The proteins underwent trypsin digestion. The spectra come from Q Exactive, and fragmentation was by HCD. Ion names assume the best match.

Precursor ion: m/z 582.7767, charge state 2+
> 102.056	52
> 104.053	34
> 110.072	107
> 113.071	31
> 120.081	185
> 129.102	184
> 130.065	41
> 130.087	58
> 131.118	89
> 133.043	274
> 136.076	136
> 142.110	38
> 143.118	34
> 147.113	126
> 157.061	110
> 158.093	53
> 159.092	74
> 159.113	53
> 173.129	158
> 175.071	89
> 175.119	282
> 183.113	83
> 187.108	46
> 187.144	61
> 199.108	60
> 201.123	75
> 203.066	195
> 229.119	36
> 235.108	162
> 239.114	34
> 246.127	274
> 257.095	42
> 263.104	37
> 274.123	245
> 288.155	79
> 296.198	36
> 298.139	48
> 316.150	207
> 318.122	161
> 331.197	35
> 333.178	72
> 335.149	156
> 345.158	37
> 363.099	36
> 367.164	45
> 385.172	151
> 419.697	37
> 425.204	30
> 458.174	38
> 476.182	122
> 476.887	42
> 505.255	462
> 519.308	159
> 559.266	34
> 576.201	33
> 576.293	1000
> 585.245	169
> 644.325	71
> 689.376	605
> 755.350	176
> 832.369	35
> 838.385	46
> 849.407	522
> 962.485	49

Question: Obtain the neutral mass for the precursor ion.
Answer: The neutral mass is 1163.539 Da, from (m/z − 1.00728) × 2.

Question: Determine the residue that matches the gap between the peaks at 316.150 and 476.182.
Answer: Peak-to-peak difference 160.032; matches cysteine (C) with carbamidomethylation, residue mass 160.031.

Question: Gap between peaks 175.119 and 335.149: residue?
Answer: The interval measures 160.030 and matches cysteine (C) with carbamidomethylation, residue mass 160.031.

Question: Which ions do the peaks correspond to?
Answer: 133.043 Imm-C(cam); 158.093 y1-NH3+; 175.071 a2+; 175.119 y1+; 201.123 internal DI-CO; 203.066 b2+; 229.119 internal DI; 246.127 internal IC[+57.0215]-CO; 274.123 internal IC[+57.0215]; 288.155 a3+; 298.139 b3-H2O+; 316.150 b3+; 318.122 y2-NH3+; 335.149 y2+; 345.158 internal C[+57.0215]IA; 425.204 y7++; 458.174 b4-H2O+; 476.182 b4+; 505.255 y4+; 559.266 y5-NH3+; 576.293 y5+; 689.376 y6+; 849.407 y7+; 962.485 y8+

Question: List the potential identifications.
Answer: SDIC[+57.0215]IAGIC[+57.0215]R
How sure: 0.99
Competing matches: none close

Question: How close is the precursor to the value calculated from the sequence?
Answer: Calculated m/z 582.7786 implies an error of -3.3 ppm.

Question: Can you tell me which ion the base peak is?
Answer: That peak, m/z 576.293, is y5+: the last 5 residues (AGICR), charge 1+.

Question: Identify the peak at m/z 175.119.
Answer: It is y1+ at m/z 175.119: the last residue (R), charge 1+.

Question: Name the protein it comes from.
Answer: Papilin-like (LOC106571140, A0A1S3M8B9), residues 145 to 154.